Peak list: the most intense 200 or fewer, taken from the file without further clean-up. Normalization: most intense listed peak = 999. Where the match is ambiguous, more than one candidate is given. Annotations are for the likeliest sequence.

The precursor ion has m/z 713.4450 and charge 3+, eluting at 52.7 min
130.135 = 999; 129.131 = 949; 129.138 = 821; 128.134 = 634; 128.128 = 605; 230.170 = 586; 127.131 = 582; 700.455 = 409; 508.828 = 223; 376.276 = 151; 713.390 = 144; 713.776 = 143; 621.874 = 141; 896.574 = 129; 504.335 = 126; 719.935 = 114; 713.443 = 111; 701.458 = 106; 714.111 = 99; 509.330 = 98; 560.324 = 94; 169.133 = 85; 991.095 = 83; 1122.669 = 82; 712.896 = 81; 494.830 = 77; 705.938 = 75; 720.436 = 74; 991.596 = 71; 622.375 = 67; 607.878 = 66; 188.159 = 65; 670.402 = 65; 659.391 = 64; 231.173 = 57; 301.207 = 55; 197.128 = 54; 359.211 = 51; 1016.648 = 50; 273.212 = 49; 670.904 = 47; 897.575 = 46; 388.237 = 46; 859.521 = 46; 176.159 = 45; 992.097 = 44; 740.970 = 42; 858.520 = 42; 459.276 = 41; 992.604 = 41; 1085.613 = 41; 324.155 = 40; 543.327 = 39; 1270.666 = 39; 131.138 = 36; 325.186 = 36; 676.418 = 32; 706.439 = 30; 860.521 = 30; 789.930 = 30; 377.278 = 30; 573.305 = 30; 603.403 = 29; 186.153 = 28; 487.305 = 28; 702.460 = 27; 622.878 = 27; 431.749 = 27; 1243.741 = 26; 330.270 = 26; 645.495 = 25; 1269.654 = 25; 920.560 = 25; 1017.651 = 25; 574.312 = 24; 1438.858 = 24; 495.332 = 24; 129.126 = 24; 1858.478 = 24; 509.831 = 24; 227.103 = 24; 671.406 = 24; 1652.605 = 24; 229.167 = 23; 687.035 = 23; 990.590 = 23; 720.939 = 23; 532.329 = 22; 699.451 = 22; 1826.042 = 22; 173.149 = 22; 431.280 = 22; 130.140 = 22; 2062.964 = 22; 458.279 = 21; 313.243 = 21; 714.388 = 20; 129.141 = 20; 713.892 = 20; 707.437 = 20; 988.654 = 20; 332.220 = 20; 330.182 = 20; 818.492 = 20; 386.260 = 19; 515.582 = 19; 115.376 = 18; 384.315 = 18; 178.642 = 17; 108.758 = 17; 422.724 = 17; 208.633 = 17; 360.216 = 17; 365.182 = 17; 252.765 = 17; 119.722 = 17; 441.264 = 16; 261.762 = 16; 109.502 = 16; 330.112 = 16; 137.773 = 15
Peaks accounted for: 376.28 -> y1; 504.34 -> y2; 603.40 -> y3; 700.46 -> y4; 896.57 -> y6; 1122.67 -> y8; 301.21 -> b1; 388.24 -> b2; 459.28 -> b3; 560.32 -> b4; 659.39 -> b5; 1016.65 -> b6; 508.83 -> b6++; 621.87 -> b8++; 670.40 -> b9++; 1438.86 -> b10; 719.94 -> b10++; 487.31 -> y2-NH3; 441.26 -> b3-H2O; 273.21 -> a1; 431.28 -> a3; 532.33 -> a4; 988.65 -> a6; 713.44 -> p+++; 169.13 -> internal-PV-CO; 197.13 -> internal-PV; 227.10 -> internal-PE; 324.16 -> internal-PEP; 325.19 -> internal-PVQ; 230.17 -> whole tag; 127.13 -> reporter; 128.13 -> reporter; 128.13 -> reporter; 129.13 -> reporter; 129.13 -> reporter; 129.14 -> reporter; 129.14 -> reporter; 130.14 -> reporter; 130.14 -> reporter; 131.14 -> reporter; 231.17 -> whole tag iso1; 377.28 -> y1 iso1; 509.33 -> b6++ iso1; 509.83 -> b6++ iso2; 622.38 -> b8++ iso1; 622.88 -> b8++ iso2; 670.90 -> b9++ iso1; 671.41 -> b9++ iso2; 701.46 -> y4 iso1; 702.46 -> y4 iso2; 713.78 -> p+++ iso1; 714.11 -> p+++ iso2; 720.44 -> b10++ iso1; 720.94 -> b10++ iso2; 897.58 -> y6 iso1; 1017.65 -> b6 iso1
Plausible peptides: {"[TMT6plex]-ASATVK[TMT6plex]PEPVPVQK[TMT6plex]": "confident"}
PTMs: a TMT 6/10/11-plex tag on the N-terminus, a TMT 6/10/11-plex tag on K6 and a TMT 6/10/11-plex tag on K14
Formula: C89[13C]12H171N20[15N]3O26
Calculated monoisotopic mass: 2137.3079 Da
Mass error: +2.5 ppm
Bonds covered: 12 of 13
Protein match: PDZ and LIM domain 5 (PDLIM5, A0A5F9CH65)
Protein positions: 142-155
Measured neutral mass: 2137.313 Da

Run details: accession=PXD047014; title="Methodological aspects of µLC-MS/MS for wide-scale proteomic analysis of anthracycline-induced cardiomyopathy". The sample was sourced from Oryctolagus cuniculus. The study tests whether microflow LC-MS/MS can replace nanoflow LC-MS/MS for deep TMT-based proteomics, applied to rabbit left ventricular myocardium from severe daunorubicin-induced cardiomyopathy. Three daunorubicin-treated and three saline control rabbits were TMT-labelled, pooled, and analysed after 1D or 2D (high-pH fractionation) separation. Sample details: strain: New Zealand White; material: left ventricular myocardium; tmt channels: daunorubicin-treated and saline control, 3 animals each. Proteins were digested with trypsin. Fragment spectra were generated by HCD and measured on Q Exactive.